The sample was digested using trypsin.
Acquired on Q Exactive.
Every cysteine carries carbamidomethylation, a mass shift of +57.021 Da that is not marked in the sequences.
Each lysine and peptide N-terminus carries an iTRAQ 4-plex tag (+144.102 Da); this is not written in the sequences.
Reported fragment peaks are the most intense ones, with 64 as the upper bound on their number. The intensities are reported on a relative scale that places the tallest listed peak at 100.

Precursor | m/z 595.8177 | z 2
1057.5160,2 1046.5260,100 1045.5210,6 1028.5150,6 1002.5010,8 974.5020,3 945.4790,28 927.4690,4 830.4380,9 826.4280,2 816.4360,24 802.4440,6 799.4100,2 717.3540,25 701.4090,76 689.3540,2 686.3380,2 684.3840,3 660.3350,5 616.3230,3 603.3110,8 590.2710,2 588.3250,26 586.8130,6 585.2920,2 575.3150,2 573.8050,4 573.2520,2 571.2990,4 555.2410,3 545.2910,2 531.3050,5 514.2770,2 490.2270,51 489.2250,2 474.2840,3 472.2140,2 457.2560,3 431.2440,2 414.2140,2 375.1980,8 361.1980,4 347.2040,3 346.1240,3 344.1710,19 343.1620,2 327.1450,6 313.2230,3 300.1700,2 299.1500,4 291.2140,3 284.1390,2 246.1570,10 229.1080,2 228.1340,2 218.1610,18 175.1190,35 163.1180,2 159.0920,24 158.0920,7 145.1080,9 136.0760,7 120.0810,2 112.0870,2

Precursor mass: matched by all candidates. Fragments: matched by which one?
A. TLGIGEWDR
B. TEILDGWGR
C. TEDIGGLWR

Pick C, TEDIGGLWR. Looking at matched b and y ions, we get 3 for A, 6 for B and 15 for C.

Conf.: high, 99%
Annotation: 112.0870 [imm. R-NH3], 145.1080 [whole tag], 158.0920 [y1-NH3], 159.0920 [imm. W], 175.1190 [y1], 218.1610 [a1], 228.1340 [internal-IGG], 246.1570 [b1], 300.1700 [internal-LW], 343.1620 [internal-DIGG], 344.1710 [y2-NH3], 347.2040 [a2], 361.1980 [y2], 375.1980 [b2], 414.2140 [internal-GGLW], 457.2560 [y3-NH3], 472.2140 [b3-H2O], 474.2840 [y3], 490.2270 [b3], 514.2770 [y4-NH3], 531.3050 [y4], 571.2990 [y5-NH3], 575.3150 [a4], 586.8130 [precursor-H2O(2+)], 588.3250 [y5], 603.3110 [b4], 660.3350 [b5], 684.3840 [y6-NH3], 689.3540 [a6], 701.4090 [y6], 717.3540 [b6], 799.4100 [y7-NH3], 802.4440 [a7], 816.4360 [y7], 830.4380 [b7], 927.4690 [y8-H2O], 945.4790 [y8]